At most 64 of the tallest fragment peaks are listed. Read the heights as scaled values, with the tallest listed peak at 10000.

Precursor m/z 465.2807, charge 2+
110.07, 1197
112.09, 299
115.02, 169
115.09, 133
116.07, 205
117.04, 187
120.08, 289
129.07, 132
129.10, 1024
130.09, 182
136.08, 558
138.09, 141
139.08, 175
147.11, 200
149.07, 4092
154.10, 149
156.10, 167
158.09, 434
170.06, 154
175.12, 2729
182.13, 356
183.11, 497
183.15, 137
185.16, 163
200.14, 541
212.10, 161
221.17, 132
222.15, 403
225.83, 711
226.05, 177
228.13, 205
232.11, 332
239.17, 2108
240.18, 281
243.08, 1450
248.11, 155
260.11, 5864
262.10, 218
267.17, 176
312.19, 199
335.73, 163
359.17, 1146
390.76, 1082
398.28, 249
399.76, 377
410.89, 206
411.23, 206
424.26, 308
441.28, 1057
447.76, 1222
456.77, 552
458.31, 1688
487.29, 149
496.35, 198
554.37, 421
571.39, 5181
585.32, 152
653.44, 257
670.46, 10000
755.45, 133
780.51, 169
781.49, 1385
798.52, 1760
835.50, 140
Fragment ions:
  112.09 immonium R-NH3
  158.09 y1-NH3
  175.12 y1
  232.11 a2
  260.11 b2
  335.73 y6++
  359.17 b3
  441.28 y4-NH3
  456.77 precursor-NH3++
  458.31 y4
  554.37 y5-NH3
  571.39 y5
  670.46 y6
  755.45 b7
Top hit: C[Carbamidomethyl]VVLVALR
How sure: strong
Modified residues: carbamidomethylation on C1 | Elemental formula: C41H76N12O10S | Monoisotopic mass: 928.5528 Da | Share of listed intensity explained: 54% | Bonds covered: 4 of 7 | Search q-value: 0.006 | Source protein: SET domain-containing protein 9 (SETD9, Q8NE22) | Position in protein: 275-282 | Neutral mass: 928.547 Da | Stretches of unproven order: C1-V2, V5-L7

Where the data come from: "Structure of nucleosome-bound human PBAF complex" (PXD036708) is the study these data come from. Organism(s): Homo sapiens. Experimental condition: strain: Expi293F; material: purified recombinant PBAF complex bound to acetylated nucleosome; treatment: DSS cross-linking with ADP-BeF3. Protein digestion was performed with trypsin. Instrument: Q Exactive; fragmentation: HCD.